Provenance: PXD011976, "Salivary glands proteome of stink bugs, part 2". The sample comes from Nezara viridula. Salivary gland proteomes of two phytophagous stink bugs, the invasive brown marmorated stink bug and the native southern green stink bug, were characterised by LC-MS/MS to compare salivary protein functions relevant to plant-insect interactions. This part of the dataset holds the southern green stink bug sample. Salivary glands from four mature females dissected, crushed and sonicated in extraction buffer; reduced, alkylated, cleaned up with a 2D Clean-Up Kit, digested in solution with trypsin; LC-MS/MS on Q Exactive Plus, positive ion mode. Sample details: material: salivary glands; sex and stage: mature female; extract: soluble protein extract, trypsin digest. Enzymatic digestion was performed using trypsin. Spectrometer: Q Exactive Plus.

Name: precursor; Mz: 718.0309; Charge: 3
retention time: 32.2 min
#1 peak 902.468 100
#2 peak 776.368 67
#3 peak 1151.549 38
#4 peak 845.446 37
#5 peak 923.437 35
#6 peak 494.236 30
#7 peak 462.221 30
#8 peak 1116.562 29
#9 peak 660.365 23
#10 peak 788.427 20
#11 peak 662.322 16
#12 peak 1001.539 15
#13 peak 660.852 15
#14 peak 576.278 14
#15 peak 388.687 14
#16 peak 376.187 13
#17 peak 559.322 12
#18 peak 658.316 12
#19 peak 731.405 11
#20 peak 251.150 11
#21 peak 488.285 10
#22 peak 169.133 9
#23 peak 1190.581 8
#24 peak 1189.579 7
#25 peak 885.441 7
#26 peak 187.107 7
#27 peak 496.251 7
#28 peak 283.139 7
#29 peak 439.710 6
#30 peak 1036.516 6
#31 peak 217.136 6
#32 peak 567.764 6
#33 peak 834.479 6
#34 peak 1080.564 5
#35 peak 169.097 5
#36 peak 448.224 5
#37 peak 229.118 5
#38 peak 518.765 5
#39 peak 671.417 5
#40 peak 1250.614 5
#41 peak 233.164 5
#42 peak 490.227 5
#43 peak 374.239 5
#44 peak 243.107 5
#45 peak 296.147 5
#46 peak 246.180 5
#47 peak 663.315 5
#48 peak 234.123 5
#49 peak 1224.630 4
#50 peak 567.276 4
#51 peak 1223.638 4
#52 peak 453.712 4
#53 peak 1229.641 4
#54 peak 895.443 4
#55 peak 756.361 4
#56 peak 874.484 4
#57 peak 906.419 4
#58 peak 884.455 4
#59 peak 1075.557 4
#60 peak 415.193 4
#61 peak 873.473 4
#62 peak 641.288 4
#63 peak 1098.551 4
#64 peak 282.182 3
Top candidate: LHGGEPANFLDVGGGATANQVK - 99%
Calculated mass: 2151.0709 Da | Precursor error: -0.0 ppm | Matched intensity: 83% | Bonds covered: 17 of 21 | Species: Nezara viridula | Order taken from the database: L1-H2, G3-E5, V21-K22
Labelled peaks: PA internal (169.10) | LD internal (229.12) | NQ internal (243.11) | y2+ (246.18) | b2+ (251.15) | PAN internal (283.14) | b6++ (296.15) | y3+ (374.24) | FLD internal (376.19) | b8++ (388.69) | TANQ internal (415.19) | b9-NH3++ (453.71) | b9++ (462.22) | y4+ (488.29) | NFLD internal (490.23) | b5+ (494.24) | b10++ (518.77) | y5+ (559.32) | b11-H2O++ (567.28) | b11-NH3++ (567.76) | b11++ (576.28) | PANFLD internal (658.32) | y6+ (660.37) | b7+ (662.32) | y7+ (731.41) | b8+ (776.37) | y8+ (788.43) | y9+ (845.45) | y10-H2O+ (884.46) | y10-NH3+ (885.44) | a9+ (895.44) | y10+ (902.47) | b9-NH3+ (906.42) | b9+ (923.44) | y11+ (1001.54) | b10+ (1036.52) | y12-H2O+ (1098.55) | y12+ (1116.56) | b11+ (1151.55) | y13+ (1229.64) | b12+ (1250.61)